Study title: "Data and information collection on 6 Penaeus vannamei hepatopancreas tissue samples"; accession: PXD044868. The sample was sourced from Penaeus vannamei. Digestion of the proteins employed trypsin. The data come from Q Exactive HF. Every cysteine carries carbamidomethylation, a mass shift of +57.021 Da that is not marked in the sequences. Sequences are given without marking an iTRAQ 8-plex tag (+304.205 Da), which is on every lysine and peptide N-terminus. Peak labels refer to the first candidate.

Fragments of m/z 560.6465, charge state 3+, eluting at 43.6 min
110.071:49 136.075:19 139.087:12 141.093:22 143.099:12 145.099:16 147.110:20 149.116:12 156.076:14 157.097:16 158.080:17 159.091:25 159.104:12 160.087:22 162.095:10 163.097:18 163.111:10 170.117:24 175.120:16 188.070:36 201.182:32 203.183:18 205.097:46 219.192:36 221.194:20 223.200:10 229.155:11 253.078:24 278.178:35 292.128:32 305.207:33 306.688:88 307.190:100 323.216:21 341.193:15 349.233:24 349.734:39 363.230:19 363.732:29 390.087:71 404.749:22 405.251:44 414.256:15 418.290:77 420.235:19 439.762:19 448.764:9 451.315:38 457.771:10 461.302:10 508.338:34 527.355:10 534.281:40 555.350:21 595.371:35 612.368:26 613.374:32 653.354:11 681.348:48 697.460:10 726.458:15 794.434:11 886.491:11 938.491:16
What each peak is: 451.315 y1 +K; 508.338 y2 +G; 595.371 y3 +S; 886.491 y6 +SGF; 420.235 b1 +N[Deamidated]; 534.281 b2 +N; 681.348 b3 +F; 794.434 b4 +L; 938.491 b6 +SG; 653.354 a3
Sequence: N[Deamidated]NFLSGFSGK
Posterior probability: 95%
Close rivals: NN[Deamidated]FLSGFSGK - 5%
Localization is not certain.
PTMs: deamidation on N1
Chemical formula: C62[13C]14H118N18[15N]2O22
Theoretical neutral mass: 1678.9140 Da
Matched intensity: 16%
Backbone bonds with an ion: 8 of 9
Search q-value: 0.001
Residues whose order the peaks leave open: S5-G6